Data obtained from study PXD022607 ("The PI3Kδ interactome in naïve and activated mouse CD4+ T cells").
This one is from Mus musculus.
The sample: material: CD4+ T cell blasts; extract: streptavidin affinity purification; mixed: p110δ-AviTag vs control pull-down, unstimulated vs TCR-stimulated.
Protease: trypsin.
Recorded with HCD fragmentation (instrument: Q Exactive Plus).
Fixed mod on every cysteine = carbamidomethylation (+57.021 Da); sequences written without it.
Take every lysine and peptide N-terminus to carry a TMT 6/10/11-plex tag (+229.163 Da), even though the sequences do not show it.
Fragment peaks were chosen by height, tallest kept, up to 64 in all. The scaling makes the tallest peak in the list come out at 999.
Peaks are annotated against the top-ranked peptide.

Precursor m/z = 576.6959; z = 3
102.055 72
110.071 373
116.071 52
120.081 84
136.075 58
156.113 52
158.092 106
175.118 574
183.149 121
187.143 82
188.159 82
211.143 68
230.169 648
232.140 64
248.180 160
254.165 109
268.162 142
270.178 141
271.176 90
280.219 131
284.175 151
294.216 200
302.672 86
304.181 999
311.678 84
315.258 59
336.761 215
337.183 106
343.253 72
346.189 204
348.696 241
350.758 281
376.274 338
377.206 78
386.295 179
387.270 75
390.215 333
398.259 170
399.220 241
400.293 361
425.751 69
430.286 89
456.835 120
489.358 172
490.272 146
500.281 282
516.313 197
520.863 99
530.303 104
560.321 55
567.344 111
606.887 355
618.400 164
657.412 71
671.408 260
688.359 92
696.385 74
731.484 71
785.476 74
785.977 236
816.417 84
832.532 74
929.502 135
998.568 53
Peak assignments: y1 +R 175.12, y3 +VL 387.27, y4 +E 516.31, y6 +GD 688.36, y7 +Q 816.42, y8 +L 929.50, b1²⁺ +K 294.22, b2²⁺ +L 350.76, b3²⁺ +V 400.29, b4²⁺ +L 456.84, b5²⁺ +Q 520.86, b7²⁺ +GD 606.89, b8²⁺ +E 671.41, y1-NH3 158.09, y2-NH3 271.18, E immonium 102.06, intact tag 230.17
Assignment: KLVLQGDEVLR
P(correct): 0.99
PTMs: only the fixed ones; Chemical formula: C72[13C]8H140N18[15N]2O21; Calculated monoisotopic mass: 1727.0711 Da; Error: -3.0 ppm; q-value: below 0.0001; Precursor neutral mass: 1727.066 Da